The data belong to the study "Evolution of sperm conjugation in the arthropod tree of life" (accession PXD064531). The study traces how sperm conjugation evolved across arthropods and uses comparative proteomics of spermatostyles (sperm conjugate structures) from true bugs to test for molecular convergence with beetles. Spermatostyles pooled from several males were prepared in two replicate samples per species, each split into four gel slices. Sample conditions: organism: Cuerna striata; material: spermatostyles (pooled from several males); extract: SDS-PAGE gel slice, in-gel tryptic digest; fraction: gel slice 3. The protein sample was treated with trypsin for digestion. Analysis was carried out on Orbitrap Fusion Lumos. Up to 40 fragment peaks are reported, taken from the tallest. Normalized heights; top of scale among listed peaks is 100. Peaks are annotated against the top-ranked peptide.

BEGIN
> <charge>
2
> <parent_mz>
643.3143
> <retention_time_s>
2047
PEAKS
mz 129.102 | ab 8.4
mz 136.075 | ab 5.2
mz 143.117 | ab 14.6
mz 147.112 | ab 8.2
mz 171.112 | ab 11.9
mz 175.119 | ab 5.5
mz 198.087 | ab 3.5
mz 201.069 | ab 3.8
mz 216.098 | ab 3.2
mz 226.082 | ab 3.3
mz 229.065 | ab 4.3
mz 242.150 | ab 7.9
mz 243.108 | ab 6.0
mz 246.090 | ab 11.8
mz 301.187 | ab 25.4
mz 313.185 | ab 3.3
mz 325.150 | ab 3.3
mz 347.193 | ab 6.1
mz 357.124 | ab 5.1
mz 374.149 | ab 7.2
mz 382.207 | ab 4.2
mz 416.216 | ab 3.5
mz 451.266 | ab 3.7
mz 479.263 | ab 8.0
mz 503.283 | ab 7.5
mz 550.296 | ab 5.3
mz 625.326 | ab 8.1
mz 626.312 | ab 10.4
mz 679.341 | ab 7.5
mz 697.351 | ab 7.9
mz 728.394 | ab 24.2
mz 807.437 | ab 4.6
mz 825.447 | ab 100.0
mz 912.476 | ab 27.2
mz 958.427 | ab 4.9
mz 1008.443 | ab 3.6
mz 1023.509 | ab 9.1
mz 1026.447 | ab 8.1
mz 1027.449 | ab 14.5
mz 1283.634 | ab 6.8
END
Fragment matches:
129.102,y(1)-H2O
143.117,internal-VA-CO
147.112,y(1)
171.112,internal-VA
198.087,internal-QS-H2O
216.098,internal-QS
229.065,b(2)-NH3
243.108,internal-NQ
246.090,b(2)
347.193,y(3)
357.124,b(3)-NH3
374.149,b(3)
382.207,internal-PQGV
479.263,internal-PPQGV
503.283,y(5)
550.296,internal-PPQGVA
728.394,y(7)
807.437,y(8)-H2O
825.447,y(8)
912.476,y(9)
1023.509,y(10)-NH3
ID: MNQSPPQGVAEK (99%)
PTMs: none
Chemical formula: C53H88N16O19S
Monoisotopic mass: 1284.6132 Da
Mass error: +0.6 ppm
Cleavages seen: 7 of 11
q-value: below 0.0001
Order not fixed by the main ion series: M1-N2, P6-Q7, G8-V9, A10-E11